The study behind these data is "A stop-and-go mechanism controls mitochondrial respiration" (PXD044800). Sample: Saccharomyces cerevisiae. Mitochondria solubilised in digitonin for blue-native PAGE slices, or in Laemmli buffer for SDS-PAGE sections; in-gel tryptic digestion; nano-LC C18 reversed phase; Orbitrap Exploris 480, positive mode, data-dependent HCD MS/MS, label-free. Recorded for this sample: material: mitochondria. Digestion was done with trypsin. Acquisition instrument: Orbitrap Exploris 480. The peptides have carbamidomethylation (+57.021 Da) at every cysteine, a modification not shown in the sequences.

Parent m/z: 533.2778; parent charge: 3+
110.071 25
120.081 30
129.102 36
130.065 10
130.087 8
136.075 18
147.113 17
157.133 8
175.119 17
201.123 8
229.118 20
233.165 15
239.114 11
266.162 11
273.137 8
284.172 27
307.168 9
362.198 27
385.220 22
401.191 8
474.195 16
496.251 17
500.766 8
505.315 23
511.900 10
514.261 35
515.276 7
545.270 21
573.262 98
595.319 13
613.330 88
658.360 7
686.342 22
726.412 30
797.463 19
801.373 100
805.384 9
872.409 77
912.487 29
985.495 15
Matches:
1. DRN[Deamidated]SVIDAIVETHK, probability 95%
Calculated monoisotopic mass: 1596.8107 Da
Matched intensity: 78%
From protein: ATP synthase subunit 5, mitochondrial (ATP5, P09457)
Protein positions: 83-96
Taxon: Saccharomyces cerevisiae
Observed mass: 1596.812 Da
Matched peaks: 147.11 = y1, 284.17 = y2, 385.22 = y3, 514.26 = y4, 613.33 = y5, 307.17 = y5^2, 726.41 = y6, 912.49 = y8, 474.20 = b4, 573.26 = b5, 686.34 = b6, 801.37 = b7, 401.19 = b7^2, 872.41 = b8, 985.50 = b9, 129.10 = y1-H2O, 130.09 = y1-NH3, 266.16 = y2-H2O, 496.25 = y4-H2O, 595.32 = y5-H2O, 545.27 = a5, 201.12 = ID-CO internal, 229.12 = ID internal, 239.11 = TH internal, 110.07 = imm. H